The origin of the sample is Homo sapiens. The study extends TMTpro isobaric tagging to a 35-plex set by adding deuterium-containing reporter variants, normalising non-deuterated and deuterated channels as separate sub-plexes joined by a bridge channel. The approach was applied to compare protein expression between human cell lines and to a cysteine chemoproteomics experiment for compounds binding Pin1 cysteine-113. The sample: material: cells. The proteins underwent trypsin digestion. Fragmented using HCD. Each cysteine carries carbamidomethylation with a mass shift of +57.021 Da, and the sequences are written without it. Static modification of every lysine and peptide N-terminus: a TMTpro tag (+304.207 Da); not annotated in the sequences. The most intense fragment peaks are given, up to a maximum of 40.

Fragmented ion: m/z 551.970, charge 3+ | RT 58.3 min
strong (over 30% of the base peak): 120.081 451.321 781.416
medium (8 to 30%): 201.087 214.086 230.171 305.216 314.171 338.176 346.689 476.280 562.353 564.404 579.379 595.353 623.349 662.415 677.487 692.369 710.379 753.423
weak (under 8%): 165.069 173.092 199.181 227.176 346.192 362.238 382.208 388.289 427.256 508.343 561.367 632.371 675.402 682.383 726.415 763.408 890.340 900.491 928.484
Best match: GNFSAFM[+15.9949]QK [99%]
Backbone bonds with an ion: 8 of 8 | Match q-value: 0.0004 | Taxon: Homo sapiens | Stretches of unproven order: none
Labelled peaks:
m/z 451.321: y1
m/z 579.379: y2
m/z 726.415: y3
m/z 362.238: b1
m/z 476.280: b2
m/z 623.349: b3
m/z 710.379: b4
m/z 781.416: b5
m/z 928.484: b6
m/z 561.367: y2-18
m/z 562.353: y2-17
m/z 662.415: y3-64
m/z 692.369: b4-18
m/z 763.408: b5-18
m/z 595.353: a3
m/z 682.383: a4
m/z 753.423: a5
m/z 900.491: a6
m/z 120.081: immonium F
m/z 305.216: tag ion